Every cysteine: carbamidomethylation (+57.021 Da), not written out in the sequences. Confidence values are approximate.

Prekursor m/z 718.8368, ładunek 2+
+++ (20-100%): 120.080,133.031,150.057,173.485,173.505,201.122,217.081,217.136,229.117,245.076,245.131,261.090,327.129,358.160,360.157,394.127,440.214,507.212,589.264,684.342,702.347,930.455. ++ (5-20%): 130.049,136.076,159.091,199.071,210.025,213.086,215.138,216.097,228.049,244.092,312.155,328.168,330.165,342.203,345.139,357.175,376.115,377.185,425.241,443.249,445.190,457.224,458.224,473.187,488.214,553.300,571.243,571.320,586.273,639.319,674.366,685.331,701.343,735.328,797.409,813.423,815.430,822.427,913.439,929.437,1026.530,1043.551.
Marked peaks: 150.057 (y1) | 394.127 (y3) | 507.212 (y4) | 735.328 (y6) | 245.131 (b2) | 360.157 (b3) | 488.214 (b4) | 589.264 (b5) | 702.347 (b6) | 815.430 (b7) | 930.455 (b8) | 1043.551 (b9) | 261.090 (y2-H2O) | 376.115 (y3-H2O) | 684.342 (b6-H2O) | 913.439 (b8-NH3) | 217.136 (a2) | 327.129 (int. DQT-H2O) | 342.203 (int. LLD) | 345.139 (int. DQT) | 357.175 (int. LDQ) | 358.160 (int. LN(+0.98)E) | 443.249 (int. TLLD) | 458.224 (int. LDQT) | 473.187 (int. DLN(+0.98)E)
Sequence: MLDQTLLDLN(+0.98)EM [0.99]
Modifications: deamidation on N10
Explained intensity: 45%
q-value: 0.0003
Order not fixed by the main ion series: M1-L2, N10-E11

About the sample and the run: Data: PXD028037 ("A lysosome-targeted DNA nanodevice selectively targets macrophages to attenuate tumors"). The sample analysed here came from Mus musculus. Proteins were proteolysed with trypsin. Mass spectrometer: Orbitrap Fusion Lumos. Fragmentation method: HCD.